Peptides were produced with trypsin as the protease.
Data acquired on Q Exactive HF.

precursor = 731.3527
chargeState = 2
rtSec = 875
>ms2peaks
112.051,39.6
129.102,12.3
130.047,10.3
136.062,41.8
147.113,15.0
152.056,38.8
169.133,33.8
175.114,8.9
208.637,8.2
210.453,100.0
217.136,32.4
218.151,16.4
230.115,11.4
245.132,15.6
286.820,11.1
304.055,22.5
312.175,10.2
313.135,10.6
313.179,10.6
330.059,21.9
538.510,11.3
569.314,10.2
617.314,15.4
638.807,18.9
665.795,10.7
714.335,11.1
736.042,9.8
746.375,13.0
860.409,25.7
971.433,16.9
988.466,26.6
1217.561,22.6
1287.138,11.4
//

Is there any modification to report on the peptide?
The answer is no.

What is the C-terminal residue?
Lysine, K.

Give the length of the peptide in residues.
A total of 13 residues.

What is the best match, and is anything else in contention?
LMTQQNENEGVAK, 99%

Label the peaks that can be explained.
147.11,y1
218.15,y2
617.31,y6
746.38,y7
860.41,y8
988.47,y9
1217.56,y11
245.13,b2
129.10,y1-18
971.43,y9-17
665.80,y12-18^2
217.14,a2

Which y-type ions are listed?
y1, y2, y6, y7, y8, y9 and y11.

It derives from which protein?
Prefoldin subunit 6, putative (TGME49_248370, A0A125YIJ1), residues 30 to 42.

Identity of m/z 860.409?
The peak at m/z 860.409 is the ion y8, which here means the last 8 residues (NENEGVAK), charge 1+.

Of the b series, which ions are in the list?
b2.